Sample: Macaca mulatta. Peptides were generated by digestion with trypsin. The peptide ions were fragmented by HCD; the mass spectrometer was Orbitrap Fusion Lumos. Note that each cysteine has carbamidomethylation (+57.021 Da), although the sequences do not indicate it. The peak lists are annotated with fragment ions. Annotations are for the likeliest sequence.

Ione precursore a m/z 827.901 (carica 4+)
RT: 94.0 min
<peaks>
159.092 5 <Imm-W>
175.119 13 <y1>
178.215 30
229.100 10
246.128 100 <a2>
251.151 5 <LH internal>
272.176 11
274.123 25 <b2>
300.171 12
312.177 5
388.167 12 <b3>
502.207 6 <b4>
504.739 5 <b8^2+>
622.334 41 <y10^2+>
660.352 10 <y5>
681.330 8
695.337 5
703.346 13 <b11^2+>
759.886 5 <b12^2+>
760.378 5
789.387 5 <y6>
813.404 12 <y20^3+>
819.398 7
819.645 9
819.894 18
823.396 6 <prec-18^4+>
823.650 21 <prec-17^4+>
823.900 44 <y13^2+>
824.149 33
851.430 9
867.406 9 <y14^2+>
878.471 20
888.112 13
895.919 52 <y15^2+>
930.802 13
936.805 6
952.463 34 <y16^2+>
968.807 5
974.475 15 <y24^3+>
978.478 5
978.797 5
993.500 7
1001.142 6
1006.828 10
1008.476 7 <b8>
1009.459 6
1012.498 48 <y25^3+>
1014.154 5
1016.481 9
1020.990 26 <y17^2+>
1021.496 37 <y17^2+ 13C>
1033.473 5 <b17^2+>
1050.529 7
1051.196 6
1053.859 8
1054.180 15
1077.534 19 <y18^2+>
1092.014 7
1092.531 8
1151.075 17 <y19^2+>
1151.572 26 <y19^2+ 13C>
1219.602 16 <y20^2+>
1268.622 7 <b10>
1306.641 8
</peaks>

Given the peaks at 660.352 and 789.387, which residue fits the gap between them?
Here the gap is 129.035, a match for glutamate (E) with its residue mass of 129.043.

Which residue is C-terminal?
The residue is arginine (R).

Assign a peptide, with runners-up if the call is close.
* CLNNQQLHFLHIGSCQDGRQLEWGLER [confident, 99%]